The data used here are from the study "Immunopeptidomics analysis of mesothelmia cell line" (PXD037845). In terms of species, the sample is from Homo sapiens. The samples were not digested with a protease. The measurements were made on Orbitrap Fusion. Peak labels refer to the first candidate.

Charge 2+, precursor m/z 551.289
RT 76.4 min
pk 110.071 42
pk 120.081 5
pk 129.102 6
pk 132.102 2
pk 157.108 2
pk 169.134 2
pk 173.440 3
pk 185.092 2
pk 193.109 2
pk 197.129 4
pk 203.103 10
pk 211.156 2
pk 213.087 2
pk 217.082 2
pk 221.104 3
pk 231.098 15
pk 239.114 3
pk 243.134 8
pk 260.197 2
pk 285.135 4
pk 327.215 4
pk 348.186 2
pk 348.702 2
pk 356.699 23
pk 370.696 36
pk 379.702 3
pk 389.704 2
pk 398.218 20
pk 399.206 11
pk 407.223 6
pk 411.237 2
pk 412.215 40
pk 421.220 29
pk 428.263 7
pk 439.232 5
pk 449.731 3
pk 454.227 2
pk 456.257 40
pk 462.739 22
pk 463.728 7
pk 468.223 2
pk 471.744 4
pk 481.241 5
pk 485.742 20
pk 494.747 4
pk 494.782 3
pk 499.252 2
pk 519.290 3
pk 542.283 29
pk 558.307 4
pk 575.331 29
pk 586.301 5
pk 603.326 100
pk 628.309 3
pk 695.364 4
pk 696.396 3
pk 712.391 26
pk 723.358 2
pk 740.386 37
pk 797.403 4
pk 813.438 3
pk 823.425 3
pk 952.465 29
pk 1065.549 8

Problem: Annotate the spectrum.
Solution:
132.10 → y1
499.25 → y4
327.22 → b3
456.26 → b4
603.33 → b5
740.39 → b6
370.70 → b6++
421.22 → b7++
485.74 → b8++
243.13 → y2-H2O
481.24 → y4-H2O
628.31 → y5-H2O
439.23 → b4-NH3
586.30 → b5-NH3
723.36 → b6-NH3
823.43 → b7-H2O
412.22 → b7-H2O++
952.47 → b8-H2O
428.26 → a4
575.33 → a5
712.39 → a6
542.28 → prec-H2O++
203.10 → int TE-CO
213.09 → int TE-H2O
221.10 → int HT-H2O
231.10 → int TE
239.11 → int HT
285.14 → int FH
110.07 → Imm-H
120.08 → Imm-F

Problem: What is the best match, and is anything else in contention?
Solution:
- RVAEFHTEL: confident, 99%

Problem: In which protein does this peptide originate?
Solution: 26S proteasome non-ATPase regulatory subunit 8 (PSMD8, P48556), residues 204 to 212.

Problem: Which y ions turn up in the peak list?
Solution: y1 and y4.